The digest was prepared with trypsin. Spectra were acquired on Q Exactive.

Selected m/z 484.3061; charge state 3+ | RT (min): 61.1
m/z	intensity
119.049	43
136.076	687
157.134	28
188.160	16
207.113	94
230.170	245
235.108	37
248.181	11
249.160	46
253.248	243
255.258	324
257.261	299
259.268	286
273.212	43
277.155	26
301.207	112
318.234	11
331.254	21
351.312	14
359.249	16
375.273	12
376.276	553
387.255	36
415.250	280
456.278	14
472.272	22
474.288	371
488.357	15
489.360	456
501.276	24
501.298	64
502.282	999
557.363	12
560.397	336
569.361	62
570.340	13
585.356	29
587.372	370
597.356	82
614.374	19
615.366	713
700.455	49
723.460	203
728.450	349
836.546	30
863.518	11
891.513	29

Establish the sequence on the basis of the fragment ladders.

Since the precursor at m/z 484.3061 has charge 3+, its neutral mass is 1449.896 Da.

The y ions, taken from the C-terminus, build up from water plus a proton (19.018):
y1 376.276: +357.258 = K(+229.16)
y2 489.360: +113.084 = L/I
y3 560.397: +71.037 = A
y4 723.460: +163.063 = Y
y5 836.546: +113.086 = L/I
Mass difference, last y ion to MH+: 614.36 = an unassigned stretch

In the b series, reading runs from the N-terminus and begins at a proton (1.007):
b1 301.207: +300.200 = A with the terminal +229.16
b2 415.250: +114.043 = N
b3 502.282: +87.032 = S
b4 615.366: +113.084 = L/I
b5 728.450: +113.084 = L/I
b6 891.513: +163.063 = Y
From the final b ion to the whole peptide (MH+ minus water): 541.38 = an unassigned stretch

The peptide [TMT6plex]-ANSIIYALK[TMT6plex] is the match, with a theoretical mass of 1449.896 Da. The mass differences alone cannot distinguish L from I.

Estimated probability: 99%
Marked peaks: 136.076 [immonium Y] | 207.113 [internal YA-CO] | 230.170 [tag ion] | 235.108 [internal YA] | 249.160 [internal IY-CO] | 273.212 [a_1] | 277.155 [internal IY] | 301.207 [b_1] | 359.249 [y_1-NH3] | 376.276 [y_1] | 387.255 [a_2] | 415.250 [b_2] | 474.288 [a_3] | 489.360 [y_2] | 502.282 [b_3] | 560.397 [y_3] | 587.372 [a_4] | 597.356 [b_4-H2O] | 615.366 [b_4] | 700.455 [a_5] | 723.460 [y_4] | 728.450 [b_5] | 836.546 [y_5] | 863.518 [a_6] | 891.513 [b_6]